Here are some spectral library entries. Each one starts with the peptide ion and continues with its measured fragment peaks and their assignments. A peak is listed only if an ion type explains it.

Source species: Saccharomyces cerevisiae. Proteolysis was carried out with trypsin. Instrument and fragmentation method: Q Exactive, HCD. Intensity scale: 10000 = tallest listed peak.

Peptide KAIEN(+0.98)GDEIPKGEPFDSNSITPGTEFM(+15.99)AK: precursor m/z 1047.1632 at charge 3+
{226.1548, 1105} = internal PK,
{313.2230, 1545} = b3,
{360.1558, 1372} = internal PFD,
{365.1846, 970} = y3,
{412.2183, 1354} = internal PKGE,
{442.2670, 1532} = b4,
{512.2556, 1173} = y4,
{557.2935, 2974} = b5,
{691.8423, 1742} = b13++,
{729.3398, 1872} = b7,
{832.4199, 2388} = y8-CH4SO,
{858.3828, 1505} = b8,
{871.4103, 2789} = b16++,
{879.4003, 1144} = y16++,
{879.9071, 1379} = y16++ isotope,
{896.4183, 10000} = y8,
{943.4757, 948} = a9,
{953.4557, 1470} = b9-H2O,
{971.4684, 8103} = b9,
{971.9482, 1067} = b18++,
{997.4684, 5071} = y9,
{1006.9692, 837} = b19-NH3++,
{1025.8323, 6004} = precursor-CH4SO+++,
{1041.1763, 760} = precursor-H2O+++,
{1041.4871, 3316} = precursor-NH3+++,
{1053.0061, 703} = y20-CH4SO++,
{1053.5004, 1255} = y20-CH4SO++ isotope,
{1063.5170, 921} = b20-NH3++,
{1072.0259, 764} = b20++,
{1085.0076, 3286} = y20++,
{1110.5483, 2026} = y10,
{1113.5317, 1063} = b21-H2O++,
{1114.0372, 1923} = b21-NH3++,
{1122.5431, 3351} = b21++,
{1196.6016, 767} = b11,
{1197.5829, 2151} = y11,
{1292.1002, 1644} = y24++,
{1334.6621, 898} = y13-CH4SO,
{1349.6144, 1220} = y25++,
{1382.6870, 2959} = b13,
{1398.6450, 2201} = y13,
{1414.1179, 1034} = y26++,
{1757.7914, 1154} = y16,
{1758.7990, 1903} = y16 isotope
Probability correct: 0.99

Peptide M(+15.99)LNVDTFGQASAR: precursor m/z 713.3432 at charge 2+
{101.0717, 1003} = imm. Q,
{175.1190, 1752} = y1,
{186.1239, 1318} = internal NV-CO,
{189.0872, 1395} = internal DT-CO,
{197.1286, 1248} = b2-CH4SO,
{200.1398, 4800} = internal LN-CO,
{214.1180, 878} = internal NV,
{217.0821, 1987} = internal DT,
{228.1344, 3179} = internal LN,
{233.1319, 9009} = a2,
{261.1275, 6802} = b2,
{311.1732, 1471} = b3-CH4SO,
{327.2037, 1533} = internal LNV,
{333.1886, 1078} = y3,
{375.1702, 4331} = b3,
{446.2426, 1252} = a4,
{474.2386, 1865} = b4,
{589.3090, 4097} = y6,
{704.3400, 1293} = precursor-H2O++,
{736.3752, 2603} = y7,
{837.4254, 4722} = y8,
{952.4506, 10000} = y9,
{1051.5190, 4192} = y10,
{1148.5341, 1031} = y11-NH3,
{1165.5613, 8022} = y11
Probability correct: 0.99